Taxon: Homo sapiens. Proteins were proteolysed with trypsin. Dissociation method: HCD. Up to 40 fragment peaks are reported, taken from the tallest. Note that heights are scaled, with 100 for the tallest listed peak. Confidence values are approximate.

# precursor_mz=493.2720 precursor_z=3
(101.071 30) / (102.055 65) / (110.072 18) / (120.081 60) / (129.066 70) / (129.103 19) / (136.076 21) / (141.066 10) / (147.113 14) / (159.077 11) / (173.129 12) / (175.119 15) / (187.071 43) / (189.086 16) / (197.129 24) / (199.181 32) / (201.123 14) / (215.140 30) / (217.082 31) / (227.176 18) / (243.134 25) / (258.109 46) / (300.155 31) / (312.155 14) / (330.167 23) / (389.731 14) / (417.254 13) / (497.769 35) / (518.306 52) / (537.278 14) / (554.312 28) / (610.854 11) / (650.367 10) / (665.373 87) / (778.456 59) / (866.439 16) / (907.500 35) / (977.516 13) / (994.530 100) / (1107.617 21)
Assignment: AGQ[+0.9840]LLSELFTNRK (confidence 75%); or AGQ[+0.9840]LISELFTNRK (confidence 25%)
Labelled peaks for the leading candidate:
101.071  a2
102.055  imm(E)
120.081  imm(F)
129.066  b2
129.103  y1-H2O
147.113  y1
159.077  GQ[+0.9840]-CO internal
173.129  LS-CO internal
187.071  GQ[+0.9840] internal
189.086  SE-CO internal
199.181  LL-CO internal
201.123  LS internal
215.140  Q[+0.9840]L-CO internal
217.082  SE internal
227.176  LL internal
243.134  Q[+0.9840]L internal
258.109  b3
300.155  GQ[+0.9840]L internal
312.155  LSE-H2O internal
330.167  LSE internal
389.731  y6(2+)
417.254  y3
497.769  y8(2+)
518.306  y4
554.312  y9(2+)
610.854  y10(2+)
665.373  y5
778.456  y6
907.500  y7
994.530  y8
1107.617  y9